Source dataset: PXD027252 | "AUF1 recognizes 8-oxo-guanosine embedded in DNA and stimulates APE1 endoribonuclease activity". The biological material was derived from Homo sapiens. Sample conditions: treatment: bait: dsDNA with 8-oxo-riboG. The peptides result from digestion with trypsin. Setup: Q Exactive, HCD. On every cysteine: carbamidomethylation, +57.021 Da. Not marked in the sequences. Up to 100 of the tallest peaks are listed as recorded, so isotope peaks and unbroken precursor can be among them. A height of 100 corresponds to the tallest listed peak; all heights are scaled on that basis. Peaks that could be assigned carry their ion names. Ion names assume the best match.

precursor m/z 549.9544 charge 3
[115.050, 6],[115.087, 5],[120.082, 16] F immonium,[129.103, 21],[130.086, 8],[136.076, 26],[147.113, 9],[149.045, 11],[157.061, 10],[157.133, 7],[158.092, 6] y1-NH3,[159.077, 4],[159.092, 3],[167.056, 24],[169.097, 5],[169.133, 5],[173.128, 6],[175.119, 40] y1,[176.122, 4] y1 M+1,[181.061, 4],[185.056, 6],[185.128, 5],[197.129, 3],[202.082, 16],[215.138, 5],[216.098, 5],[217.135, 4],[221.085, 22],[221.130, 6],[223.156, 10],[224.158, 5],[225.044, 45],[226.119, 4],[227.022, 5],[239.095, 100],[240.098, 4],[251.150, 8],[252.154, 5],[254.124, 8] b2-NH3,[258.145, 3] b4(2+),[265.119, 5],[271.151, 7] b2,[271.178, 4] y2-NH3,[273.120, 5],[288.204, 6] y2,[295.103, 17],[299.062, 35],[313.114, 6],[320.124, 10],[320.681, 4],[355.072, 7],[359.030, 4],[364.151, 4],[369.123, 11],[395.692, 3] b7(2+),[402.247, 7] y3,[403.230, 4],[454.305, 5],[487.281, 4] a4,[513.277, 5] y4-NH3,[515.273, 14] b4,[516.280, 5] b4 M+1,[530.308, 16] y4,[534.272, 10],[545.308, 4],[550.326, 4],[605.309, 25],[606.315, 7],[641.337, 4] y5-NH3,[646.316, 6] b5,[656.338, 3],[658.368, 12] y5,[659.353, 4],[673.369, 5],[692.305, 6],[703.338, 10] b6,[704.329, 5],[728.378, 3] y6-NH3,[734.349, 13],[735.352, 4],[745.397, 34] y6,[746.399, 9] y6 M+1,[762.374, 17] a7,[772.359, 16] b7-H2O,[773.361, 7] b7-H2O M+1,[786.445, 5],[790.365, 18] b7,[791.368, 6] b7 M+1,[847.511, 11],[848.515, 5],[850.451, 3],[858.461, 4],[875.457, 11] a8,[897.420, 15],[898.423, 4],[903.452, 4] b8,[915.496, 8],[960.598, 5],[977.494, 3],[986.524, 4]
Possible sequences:
1) NRPFMGSISQQNIR (0.99)
Modified residues: none
Elemental formula: C69H114N24O21S
Monoisotopic mass: 1646.8311 Da
Precursor mass error: +6.2 ppm
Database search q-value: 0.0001
From protein: PIH1 domain-containing protein 1 (PIH1D1, Q9NWS0)
Organism: Homo sapiens
Observed mass: 1646.841 Da